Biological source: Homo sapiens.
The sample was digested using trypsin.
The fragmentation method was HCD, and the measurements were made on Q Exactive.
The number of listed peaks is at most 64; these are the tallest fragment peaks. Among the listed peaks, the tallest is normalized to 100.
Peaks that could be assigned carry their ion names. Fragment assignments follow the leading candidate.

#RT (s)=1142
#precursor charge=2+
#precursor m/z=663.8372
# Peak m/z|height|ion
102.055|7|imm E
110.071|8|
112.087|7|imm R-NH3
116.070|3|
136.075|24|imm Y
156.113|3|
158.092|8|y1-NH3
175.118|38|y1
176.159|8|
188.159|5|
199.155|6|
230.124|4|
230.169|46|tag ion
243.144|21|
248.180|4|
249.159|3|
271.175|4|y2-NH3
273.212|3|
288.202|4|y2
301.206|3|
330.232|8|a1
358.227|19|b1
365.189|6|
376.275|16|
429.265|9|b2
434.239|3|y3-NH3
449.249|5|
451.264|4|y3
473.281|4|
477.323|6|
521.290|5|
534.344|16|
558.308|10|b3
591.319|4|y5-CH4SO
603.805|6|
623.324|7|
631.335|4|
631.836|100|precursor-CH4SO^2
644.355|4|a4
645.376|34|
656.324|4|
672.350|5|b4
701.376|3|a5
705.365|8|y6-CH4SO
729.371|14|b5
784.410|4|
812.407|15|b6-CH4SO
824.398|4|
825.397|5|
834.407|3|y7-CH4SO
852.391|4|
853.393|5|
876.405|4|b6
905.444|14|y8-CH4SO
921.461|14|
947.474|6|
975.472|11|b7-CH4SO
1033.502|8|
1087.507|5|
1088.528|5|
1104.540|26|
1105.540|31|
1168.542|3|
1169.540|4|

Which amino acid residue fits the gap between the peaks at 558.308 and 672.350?
The spacing comes out at 114.042. That corresponds to asparagine (N), residue mass 114.043.

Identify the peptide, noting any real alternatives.
[TMT6plex]-QAENGM[Oxidation]YIR
How sure: near certain

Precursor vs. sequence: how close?
The error is -0.2 ppm relative to the theoretical m/z of 663.8373.

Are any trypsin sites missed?
Zero missed sites.